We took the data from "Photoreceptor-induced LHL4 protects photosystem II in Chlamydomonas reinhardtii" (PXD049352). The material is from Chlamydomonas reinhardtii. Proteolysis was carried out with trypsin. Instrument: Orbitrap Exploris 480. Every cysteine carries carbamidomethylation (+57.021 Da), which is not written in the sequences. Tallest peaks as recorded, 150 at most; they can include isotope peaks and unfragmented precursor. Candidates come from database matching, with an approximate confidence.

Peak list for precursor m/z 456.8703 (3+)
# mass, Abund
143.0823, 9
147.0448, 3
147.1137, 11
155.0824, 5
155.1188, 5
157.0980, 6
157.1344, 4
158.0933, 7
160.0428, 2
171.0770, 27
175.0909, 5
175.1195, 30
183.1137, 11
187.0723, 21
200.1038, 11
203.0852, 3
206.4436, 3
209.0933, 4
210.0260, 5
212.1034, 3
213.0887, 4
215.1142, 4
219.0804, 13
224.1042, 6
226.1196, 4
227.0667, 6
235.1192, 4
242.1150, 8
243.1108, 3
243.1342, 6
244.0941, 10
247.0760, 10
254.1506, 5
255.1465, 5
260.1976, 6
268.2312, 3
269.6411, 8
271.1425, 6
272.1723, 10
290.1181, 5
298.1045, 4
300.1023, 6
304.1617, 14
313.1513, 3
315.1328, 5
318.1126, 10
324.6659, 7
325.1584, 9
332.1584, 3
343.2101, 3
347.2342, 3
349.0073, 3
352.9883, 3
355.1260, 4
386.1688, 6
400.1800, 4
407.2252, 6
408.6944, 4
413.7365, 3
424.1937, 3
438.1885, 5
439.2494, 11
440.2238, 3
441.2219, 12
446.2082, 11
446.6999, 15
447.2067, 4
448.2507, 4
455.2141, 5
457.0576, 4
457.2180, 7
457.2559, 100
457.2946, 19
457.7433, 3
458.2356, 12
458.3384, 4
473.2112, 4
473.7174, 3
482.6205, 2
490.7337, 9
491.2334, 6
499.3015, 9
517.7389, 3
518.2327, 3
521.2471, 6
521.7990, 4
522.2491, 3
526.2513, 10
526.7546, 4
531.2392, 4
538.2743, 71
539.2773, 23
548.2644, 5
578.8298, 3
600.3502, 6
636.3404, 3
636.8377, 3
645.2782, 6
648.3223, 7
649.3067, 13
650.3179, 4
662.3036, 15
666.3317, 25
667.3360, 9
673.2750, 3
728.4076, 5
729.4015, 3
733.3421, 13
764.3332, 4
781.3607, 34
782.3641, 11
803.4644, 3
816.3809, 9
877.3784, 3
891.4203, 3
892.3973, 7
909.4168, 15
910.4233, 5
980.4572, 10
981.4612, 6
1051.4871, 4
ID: WMAAQDQPHER
Certainty: 90%
Precursor error: -10.9 ppm
Backbone bonds with an ion: 9 of 10
Protein: Photosystem II D2 protein (psbD, P06007)
Protein positions: 328-338
Taxon: Chlamydomonas reinhardtii
Assignments:
175.1195  y1
304.1617  y2
441.2219  y3
538.2743  y4
269.6411  y4++
666.3317  y5
781.3607  y6
909.4168  y7
455.2141  y7++
980.4572  y8
490.7337  y8++
1051.4871  y9
526.2513  y9++
158.0933  y1-NH3
424.1937  y3-NH3
521.2471  y4-NH3
648.3223  y5-H2O
649.3067  y5-NH3
324.6659  y5-H2O++
325.1584  y5-NH3++
764.3332  y6-NH3
892.3973  y7-NH3
446.2082  y7-H2O++
446.6999  y7-NH3++
517.7389  y9-NH3++
143.0823  int(AA)
175.0909  int(MA-CO)
200.1038  int(AQ)
203.0852  int(MA)
226.1196  int(QP)
235.1192  int(PH)
244.0941  int(QD)
271.1425  int(AAQ)
315.1328  int(AQD)
386.1688  int(AAQD)
491.2334  y8++ isotope
522.2491  y4-NH3 isotope
526.7546  y9++ isotope
539.2773  y4 isotope
667.3360  y5 isotope
782.3641  y6 isotope
910.4233  y7 isotope
981.4612  y8 isotope